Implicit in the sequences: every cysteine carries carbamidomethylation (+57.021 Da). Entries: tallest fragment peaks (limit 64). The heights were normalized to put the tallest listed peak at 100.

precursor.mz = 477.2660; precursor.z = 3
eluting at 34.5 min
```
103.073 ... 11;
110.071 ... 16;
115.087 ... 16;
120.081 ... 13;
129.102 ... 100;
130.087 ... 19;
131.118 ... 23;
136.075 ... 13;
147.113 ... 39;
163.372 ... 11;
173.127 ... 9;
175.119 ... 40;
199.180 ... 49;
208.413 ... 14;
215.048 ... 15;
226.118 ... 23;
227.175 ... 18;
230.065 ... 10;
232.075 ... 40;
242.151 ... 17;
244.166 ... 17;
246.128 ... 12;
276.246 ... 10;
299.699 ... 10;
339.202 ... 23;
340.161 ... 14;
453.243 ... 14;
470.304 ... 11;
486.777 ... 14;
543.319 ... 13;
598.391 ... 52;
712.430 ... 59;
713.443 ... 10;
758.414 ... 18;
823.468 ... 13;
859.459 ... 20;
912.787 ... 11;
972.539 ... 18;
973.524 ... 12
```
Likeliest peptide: ACLILTTQREPK
Confidence: high
Other possibilities: none close
PTMs: only the fixed ones; Chemical formula: C61H108N18O19S; Cleavages seen: 7 of 11; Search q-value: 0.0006; From protein: Serine/threonine-protein kinase mTOR (MTOR, P42345)
What each peak is: 129.102 -> y(1)-H2O | 130.087 -> y(1)-NH3 | 147.113 -> y(1) | 232.075 -> b(2) | 244.166 -> y(2) | 486.777 -> y(8)++ | 543.319 -> y(9)++ | 758.414 -> y(6) | 859.459 -> y(7) | 972.539 -> y(8)

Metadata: The analysed material came from Homo sapiens. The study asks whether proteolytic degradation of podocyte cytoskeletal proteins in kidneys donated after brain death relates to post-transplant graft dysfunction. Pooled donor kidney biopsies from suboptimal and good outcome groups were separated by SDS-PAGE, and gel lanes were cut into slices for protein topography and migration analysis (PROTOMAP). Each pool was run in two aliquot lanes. Sample conditions: run type: fraction series; material: kidney cortex biopsy, pooled; fraction: gel slice 04. The digest was prepared with trypsin. Instrument: Q Exactive HF.